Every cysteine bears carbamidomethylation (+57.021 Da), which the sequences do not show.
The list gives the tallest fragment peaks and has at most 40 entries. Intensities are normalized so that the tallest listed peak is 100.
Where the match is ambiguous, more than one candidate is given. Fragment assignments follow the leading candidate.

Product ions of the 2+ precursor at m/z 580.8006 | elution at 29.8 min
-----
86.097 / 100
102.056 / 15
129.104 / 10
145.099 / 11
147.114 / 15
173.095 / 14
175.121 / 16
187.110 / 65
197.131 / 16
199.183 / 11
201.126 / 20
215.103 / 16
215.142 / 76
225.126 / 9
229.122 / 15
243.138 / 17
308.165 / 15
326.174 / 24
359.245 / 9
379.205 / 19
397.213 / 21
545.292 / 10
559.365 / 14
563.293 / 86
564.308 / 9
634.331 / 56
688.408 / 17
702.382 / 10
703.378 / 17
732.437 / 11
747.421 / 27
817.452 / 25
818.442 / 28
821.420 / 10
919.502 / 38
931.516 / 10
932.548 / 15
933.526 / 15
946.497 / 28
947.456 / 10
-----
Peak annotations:
m/z 175.121: y1
m/z 359.245: y3
m/z 559.365: y5
m/z 688.408: y6
m/z 817.452: y7
m/z 946.497: y8
m/z 215.103: b2
m/z 187.110: a2
m/z 86.097: Imm-L/I
m/z 102.056: Imm-E
Shortlist: {"DVEEESLALR": 0.99}
Elemental formula: C48H81N13O20
Explained intensity: 32%
Bond coverage: 6 of 9
Protein: Proliferation marker protein Ki-67 (MKI67, P46013)
Taxon: Homo sapiens
Neutral mass: 1159.587 Da
Cleavage: one end was not made by the enzyme
Stretches of unproven order: D1-V2, S6-L7, A8-L9

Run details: Sample organism: Homo sapiens. Sample details: strain: HK-2; material: cells. The proteins underwent trypsin digestion. Recorded with HCD fragmentation (instrument: Q Exactive).